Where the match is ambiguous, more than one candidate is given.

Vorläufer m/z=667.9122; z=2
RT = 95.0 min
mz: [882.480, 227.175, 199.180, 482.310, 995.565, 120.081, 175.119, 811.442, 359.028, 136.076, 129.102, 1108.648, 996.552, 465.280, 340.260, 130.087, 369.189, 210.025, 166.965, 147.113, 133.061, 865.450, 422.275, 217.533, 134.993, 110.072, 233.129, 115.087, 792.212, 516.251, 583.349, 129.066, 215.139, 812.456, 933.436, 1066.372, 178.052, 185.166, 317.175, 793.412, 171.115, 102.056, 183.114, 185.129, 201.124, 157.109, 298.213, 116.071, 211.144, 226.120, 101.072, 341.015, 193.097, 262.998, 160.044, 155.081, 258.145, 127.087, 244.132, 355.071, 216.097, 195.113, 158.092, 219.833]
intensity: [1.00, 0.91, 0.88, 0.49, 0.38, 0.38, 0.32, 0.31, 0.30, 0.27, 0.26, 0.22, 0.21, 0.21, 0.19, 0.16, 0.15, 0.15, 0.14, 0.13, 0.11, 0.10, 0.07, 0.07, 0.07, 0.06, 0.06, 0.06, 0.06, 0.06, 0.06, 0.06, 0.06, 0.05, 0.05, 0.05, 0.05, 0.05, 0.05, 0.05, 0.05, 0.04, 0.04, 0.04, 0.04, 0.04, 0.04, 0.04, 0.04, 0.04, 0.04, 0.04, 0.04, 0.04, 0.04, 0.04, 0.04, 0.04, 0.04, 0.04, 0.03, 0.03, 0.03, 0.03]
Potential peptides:
- LIIIANNTPPLR, probability 0.99
Molecular formula: C61H107N17O16
Calculated mass: 1333.8082 Da
Matched intensity: 58%
Cleavages seen: 7 of 11
Precursor neutral mass: 1333.810 Da
Residues whose order the peaks leave open: P9-L11
Peaks accounted for: 175.119: y1 | 482.310: y4 | 583.349: y5 | 811.442: y7 | 882.480: y8 | 995.565: y9 | 1108.648: y10 | 227.175: b2 | 340.260: b3 | 157.109: y1-H2O | 158.092: y1-NH3 | 465.280: y4-NH3 | 865.450: y8-NH3 | 199.180: a2 | 185.129: int(IA) | 195.113: int(PP) | 211.144: int(PL) | 216.097: int(NT) | 298.213: int(IIA)

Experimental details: The analysed material came from Ixodes scapularis. Proteins were proteolysed with trypsin. Source instrument: Q Exactive HF.